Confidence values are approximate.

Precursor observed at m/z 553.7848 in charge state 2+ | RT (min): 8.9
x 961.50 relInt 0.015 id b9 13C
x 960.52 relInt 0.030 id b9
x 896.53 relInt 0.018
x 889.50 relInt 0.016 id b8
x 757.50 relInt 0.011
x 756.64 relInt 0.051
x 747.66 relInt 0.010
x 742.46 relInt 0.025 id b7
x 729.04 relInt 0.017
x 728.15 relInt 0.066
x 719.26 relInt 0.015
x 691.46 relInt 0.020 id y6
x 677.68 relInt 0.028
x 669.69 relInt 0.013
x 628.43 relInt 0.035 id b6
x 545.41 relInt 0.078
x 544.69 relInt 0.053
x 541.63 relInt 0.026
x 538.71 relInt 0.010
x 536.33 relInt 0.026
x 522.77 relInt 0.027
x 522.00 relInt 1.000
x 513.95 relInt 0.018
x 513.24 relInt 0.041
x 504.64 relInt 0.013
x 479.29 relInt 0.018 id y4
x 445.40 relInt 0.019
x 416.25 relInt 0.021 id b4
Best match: SGRDLVNM(+15.99)AK
Match probability: 90%
Formula: C44H79N15O16S
Share of listed intensity explained: 10%
Cleavages seen: 5 of 9
From protein: rRNA 2'-O-methyltransferase fibrillarin (CHLRE_02g077300v5, A8IA86)
Precursor neutral mass: 1105.555 Da

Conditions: This sample is of Chlamydomonas reinhardtii origin. Conditions of this sample: material: cells; extract: anti-FLAG co-immunoprecipitate, gel band, in-gel trypsin digest. The protease used was trypsin. The measurements used LTQ Orbitrap as the mass spectrometer and CID for fragmentation. Fragment tolerance: 0.5 m/z.